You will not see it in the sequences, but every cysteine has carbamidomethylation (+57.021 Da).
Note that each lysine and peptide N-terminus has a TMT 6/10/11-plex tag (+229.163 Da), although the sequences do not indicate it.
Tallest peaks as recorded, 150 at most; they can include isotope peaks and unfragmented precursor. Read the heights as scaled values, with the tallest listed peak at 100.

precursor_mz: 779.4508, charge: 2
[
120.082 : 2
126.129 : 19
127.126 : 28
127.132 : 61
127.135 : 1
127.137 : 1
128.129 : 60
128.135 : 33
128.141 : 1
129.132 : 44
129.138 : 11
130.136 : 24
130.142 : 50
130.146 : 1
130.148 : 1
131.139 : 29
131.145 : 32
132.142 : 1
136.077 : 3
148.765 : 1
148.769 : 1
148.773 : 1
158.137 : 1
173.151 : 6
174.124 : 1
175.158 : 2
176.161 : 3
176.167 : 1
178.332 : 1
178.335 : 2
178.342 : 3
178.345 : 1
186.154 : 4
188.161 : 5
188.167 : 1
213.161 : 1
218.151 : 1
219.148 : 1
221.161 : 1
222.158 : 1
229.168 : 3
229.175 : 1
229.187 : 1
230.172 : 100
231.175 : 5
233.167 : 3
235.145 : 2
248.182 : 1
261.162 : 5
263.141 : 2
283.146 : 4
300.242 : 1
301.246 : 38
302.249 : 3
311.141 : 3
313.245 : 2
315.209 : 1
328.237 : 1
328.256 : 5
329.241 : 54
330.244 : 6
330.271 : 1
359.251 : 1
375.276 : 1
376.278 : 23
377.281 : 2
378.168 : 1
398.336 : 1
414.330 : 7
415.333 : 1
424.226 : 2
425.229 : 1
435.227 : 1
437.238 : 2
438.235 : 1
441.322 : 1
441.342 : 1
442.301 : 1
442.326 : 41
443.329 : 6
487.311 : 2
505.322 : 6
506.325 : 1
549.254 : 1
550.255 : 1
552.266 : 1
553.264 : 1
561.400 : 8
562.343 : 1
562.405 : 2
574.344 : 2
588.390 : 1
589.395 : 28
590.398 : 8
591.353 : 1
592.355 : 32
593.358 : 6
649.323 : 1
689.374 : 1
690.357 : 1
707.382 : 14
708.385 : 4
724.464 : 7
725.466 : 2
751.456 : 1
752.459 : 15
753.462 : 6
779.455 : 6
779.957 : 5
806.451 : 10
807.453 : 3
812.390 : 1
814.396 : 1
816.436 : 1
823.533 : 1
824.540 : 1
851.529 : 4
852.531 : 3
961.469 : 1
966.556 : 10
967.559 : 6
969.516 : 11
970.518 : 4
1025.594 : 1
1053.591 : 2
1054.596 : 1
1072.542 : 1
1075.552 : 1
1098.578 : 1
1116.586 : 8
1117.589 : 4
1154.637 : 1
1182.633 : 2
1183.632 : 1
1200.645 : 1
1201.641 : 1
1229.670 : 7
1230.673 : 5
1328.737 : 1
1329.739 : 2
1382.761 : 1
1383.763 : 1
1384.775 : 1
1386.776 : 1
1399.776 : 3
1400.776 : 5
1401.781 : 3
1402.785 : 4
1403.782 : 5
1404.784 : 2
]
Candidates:
#1 VLFYVDSEK 0.99
Modifications: only the fixed ones
Elemental formula: C68[13C]8H118N12[15N]2O20
Calculated mass: 1556.8856 Da
Precursor mass error: +0.9 ppm
Matched intensity: 91%
Bond coverage: 8 of 8
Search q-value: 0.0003
Order taken from the database: none
What each peak is: 120.082 = F immonium, 126.129 = tag reporter, 127.126 = tag reporter, 127.132 = tag reporter, 127.135 = tag reporter, 127.137 = tag reporter, 128.129 = tag reporter, 128.135 = tag reporter, 128.141 = tag reporter, 129.132 = tag reporter, 129.138 = tag reporter, 130.136 = tag reporter, 130.142 = tag reporter, 130.146 = tag reporter, 130.148 = tag reporter, 131.139 = tag reporter, 131.145 = tag reporter, 132.142 = tag reporter 13C, 136.077 = Y immonium, 230.172 = cleaved tag, 231.175 = cleaved tag 13C, 233.167 = int(LF-CO), 235.145 = int(YV-CO), 261.162 = int(LF), 263.141 = int(YV), 283.146 = int(FY-CO), 301.246 = a1, 302.249 = a1 13C, 311.141 = int(FY), 329.241 = b1, 330.244 = b1 13C, 359.251 = y1-NH3, 376.278 = y1, 377.281 = y1 13C, 378.168 = int(YVD), 414.330 = a2, 415.333 = a2 13C, 424.226 = int(LFY), 425.229 = int(LFY) 13C, 442.326 = b2, 443.329 = b2 13C, 487.311 = y2-H2O, 505.322 = y2, 506.325 = y2 13C, 561.400 = a3, 562.405 = a3 13C, 574.344 = y3-H2O, 589.395 = b3, 590.398 = b3 13C, 592.355 = y3, 593.358 = y3 13C, 689.374 = y4-H2O, 690.357 = y4-NH3, 707.382 = y4, 708.385 = y4 13C, 724.464 = a4, 725.466 = a4 13C, 752.459 = b4, 753.462 = b4 13C, 779.455 = parent²⁺, 779.957 = parent²⁺ 13C, 806.451 = y5, 807.453 = y5 13C, 823.533 = a5, 824.540 = a5 13C, 851.529 = b5, 852.531 = b5 13C, 966.556 = b6, 967.559 = b6 13C, 969.516 = y6, 970.518 = y6 13C, 1025.594 = a7, 1053.591 = b7, 1054.596 = b7 13C, 1098.578 = y7-H2O, 1116.586 = y7, 1117.589 = y7 13C, 1154.637 = a8, 1182.633 = b8, 1183.632 = b8 13C, 1229.670 = y8, 1230.673 = y8 13C

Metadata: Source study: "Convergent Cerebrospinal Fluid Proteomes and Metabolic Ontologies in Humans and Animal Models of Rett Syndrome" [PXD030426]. Organisms in this study: Homo sapiens and Rattus norvegicus. Cleavage enzyme: trypsin. Tandem mass spectra were obtained on Orbitrap Fusion Lumos by means of HCD fragmentation.